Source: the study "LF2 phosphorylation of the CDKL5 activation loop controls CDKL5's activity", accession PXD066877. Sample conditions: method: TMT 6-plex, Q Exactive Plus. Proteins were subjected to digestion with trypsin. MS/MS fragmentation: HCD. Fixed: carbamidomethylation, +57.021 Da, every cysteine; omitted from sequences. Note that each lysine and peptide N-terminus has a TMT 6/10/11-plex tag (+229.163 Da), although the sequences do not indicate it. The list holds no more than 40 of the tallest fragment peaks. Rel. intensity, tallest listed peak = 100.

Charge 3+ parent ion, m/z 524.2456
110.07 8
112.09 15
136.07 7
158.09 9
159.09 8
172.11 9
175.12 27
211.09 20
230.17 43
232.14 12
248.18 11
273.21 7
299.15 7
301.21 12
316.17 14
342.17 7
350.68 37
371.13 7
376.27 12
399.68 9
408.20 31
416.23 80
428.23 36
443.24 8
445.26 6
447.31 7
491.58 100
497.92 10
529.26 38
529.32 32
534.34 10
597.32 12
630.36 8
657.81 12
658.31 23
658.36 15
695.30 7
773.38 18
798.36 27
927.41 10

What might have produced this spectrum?
ADLEDS[Phospho]WGRGR (99%)

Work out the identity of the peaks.
y1+ +R (175.12) | y2+ +G (232.14) | y4+ +GR (445.26) | y5++ +W (316.17) | b1+ +A (301.21) | b2+ +D (416.23) | b3+ +L (529.32) | b4+ +E (658.36) | b5+ +D (773.38) | y1-NH3+ (158.09) | y4-NH3+ (428.23) | y6-H3PO4++ (350.68) | y7-H3PO4++ (408.20) | y9-H3PO4++ (529.26) | a1+ (273.21) | a4+ (630.36) | precursor-H3PO4+++ (491.58) | immonium R-NH3 (112.09) | immonium W (159.09) | cleaved tag (230.17)

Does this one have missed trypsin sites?
Yes; the enzyme missed 1, after R9.